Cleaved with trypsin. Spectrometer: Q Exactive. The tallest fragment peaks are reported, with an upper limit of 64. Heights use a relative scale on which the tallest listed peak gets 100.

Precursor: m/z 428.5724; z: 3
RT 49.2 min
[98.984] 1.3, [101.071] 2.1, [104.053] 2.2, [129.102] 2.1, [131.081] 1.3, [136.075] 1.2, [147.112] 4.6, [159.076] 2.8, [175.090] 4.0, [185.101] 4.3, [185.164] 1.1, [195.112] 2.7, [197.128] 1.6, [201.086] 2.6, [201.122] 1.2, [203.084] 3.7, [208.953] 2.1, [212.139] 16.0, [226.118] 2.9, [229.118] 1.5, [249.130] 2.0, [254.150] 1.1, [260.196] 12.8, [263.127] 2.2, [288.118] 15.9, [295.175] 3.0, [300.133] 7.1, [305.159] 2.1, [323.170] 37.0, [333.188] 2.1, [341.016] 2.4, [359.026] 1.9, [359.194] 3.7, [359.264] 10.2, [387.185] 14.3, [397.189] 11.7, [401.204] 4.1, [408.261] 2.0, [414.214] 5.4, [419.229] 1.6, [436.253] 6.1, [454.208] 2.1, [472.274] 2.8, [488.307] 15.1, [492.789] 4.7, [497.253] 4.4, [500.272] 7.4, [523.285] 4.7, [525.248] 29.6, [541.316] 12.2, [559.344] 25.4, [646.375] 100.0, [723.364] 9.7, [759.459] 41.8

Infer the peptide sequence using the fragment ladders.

Neutral mass 1282.695 Da (precursor m/z 428.5724, 3+).

y series | from C-terminus | start H2O + H+ (19.018):
y1 147.112: +128.094 = K
y2 260.196: +113.084 = L/I
y3 359.264: +99.068 = V
y4 488.307: +129.043 = E
y5 559.344: +71.037 = A
y6 646.375: +87.031 = S
y7 759.459: +113.084 = L/I
The gap from the last y ion to the whole peptide (MH+) is 524.24, which corresponds to residues left unassigned

b ladder (N-terminus first), start = proton (1.007):
b2 203.084: +202.077 = a gap that could be A + M, or D + S, or T + T
b3 300.133: +97.049 = P
b4 397.189: +97.056 = P
b5 525.248: +128.059 = Q

From these steps alone: (202.077 Da)PPQLSAEVLK. Each L may be isoleucine.

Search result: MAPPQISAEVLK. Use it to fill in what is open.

- MA: calculated 202.078, observed 202.077
Peptide mass: 1282.696 Da (calculated).

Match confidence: secure
Assignments: 101.07 (imm. Q); 104.05 (imm. M); 129.10 (y1-H2O); 131.08 (internal SA-CO); 147.11 (y1); 159.08 (internal SA); 175.09 (a2); 195.11 (internal PP); 201.09 (internal AE); 201.12 (internal IS); 203.08 (b2); 226.12 (internal PQ); 229.12 (internal EV); 260.20 (y2); 288.12 (internal SAE); 300.13 (b3); 323.17 (internal PPQ); 359.26 (y3); 387.19 (internal SAEV); 397.19 (b4); 401.20 (internal ISAE); 436.25 (internal PPQI); 488.31 (y4); 492.79 (y9²⁺); 497.25 (a5); 523.29 (internal PPQIS); 525.25 (b5); 541.32 (y10²⁺); 559.34 (y5); 646.38 (y6); 759.46 (y7)